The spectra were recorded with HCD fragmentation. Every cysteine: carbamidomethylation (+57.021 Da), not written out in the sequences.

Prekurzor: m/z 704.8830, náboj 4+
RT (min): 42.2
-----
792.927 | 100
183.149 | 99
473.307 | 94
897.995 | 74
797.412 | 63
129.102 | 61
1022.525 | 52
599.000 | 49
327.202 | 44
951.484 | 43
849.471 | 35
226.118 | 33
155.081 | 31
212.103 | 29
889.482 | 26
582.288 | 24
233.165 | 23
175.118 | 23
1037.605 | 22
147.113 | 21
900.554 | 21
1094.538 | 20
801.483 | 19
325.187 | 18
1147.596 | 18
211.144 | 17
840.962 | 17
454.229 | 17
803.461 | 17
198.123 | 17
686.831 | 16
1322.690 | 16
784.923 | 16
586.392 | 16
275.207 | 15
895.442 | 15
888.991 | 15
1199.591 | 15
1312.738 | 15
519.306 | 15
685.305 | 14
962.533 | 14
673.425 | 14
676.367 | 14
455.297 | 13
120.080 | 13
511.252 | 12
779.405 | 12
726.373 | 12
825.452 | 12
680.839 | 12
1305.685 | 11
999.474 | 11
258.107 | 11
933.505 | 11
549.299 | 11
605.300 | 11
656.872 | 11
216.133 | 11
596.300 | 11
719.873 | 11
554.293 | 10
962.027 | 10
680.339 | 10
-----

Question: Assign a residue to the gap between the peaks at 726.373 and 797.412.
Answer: Gap: 71.039 | Match: alanine (A) | Residue mass: 71.037

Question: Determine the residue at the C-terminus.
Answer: K = lysine.

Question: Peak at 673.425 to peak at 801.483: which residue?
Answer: The residue mass of glutamine (Q) is 128.059, which matches the gap of 128.058.

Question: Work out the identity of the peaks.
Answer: {"120.080": "Imm-F", "129.102": "y_1-18", "147.113": "y_1", "155.081": "internal PG", "183.149": "internal PI-28", "198.123": "b_2-18", "211.144": "internal PI", "212.103": "internal PN", "216.133": "b_2", "226.118": "internal GAP", "258.107": "internal EGA", "275.207": "y_2", "325.187": "internal PNI", "327.202": "internal PTK", "454.229": "internal PNIE", "455.297": "y_4-18", "473.307": "y_4", "511.252": "internal PNIEG", "519.306": "y_9^2", "582.288": "internal PNIEGA", "586.392": "y_5", "599.000": "y_16^3", "656.872": "y_11^2", "673.425": "y_6", "726.373": "b_7", "779.405": "b_8-18", "792.927": "y_14^2", "797.412": "b_8", "801.483": "y_7", "840.962": "y_15-17^2", "849.471": "y_15^2", "888.991": "y_16-18^2", "889.482": "y_16-17^2", "897.995": "y_16^2", "900.554": "y_8", "933.505": "y_17^2", "951.484": "b_10", "962.027": "y_18^2", "962.533": "y_18^2 isotope", "1022.525": "b_11", "1037.605": "y_9", "1312.738": "y_11"}

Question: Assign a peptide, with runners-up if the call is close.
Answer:
  SKPNIEGAPGAPIGNTFQHVQSLPTKK	0.99

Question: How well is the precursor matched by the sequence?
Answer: Expected m/z 704.8818; deviation +1.7 ppm.

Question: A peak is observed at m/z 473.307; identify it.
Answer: The peak at m/z 473.307 is assigned to y_4, which represents the last 4 residues (PTKK), charge 1+.

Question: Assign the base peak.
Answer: It is y_14^2 at m/z 792.927: the last 14 residues (GNTFQHVQSLPTKK), charge 2+.

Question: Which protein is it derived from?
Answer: Protein transport protein Sec31A (SEC31A, O94979), residues 1080 to 1106.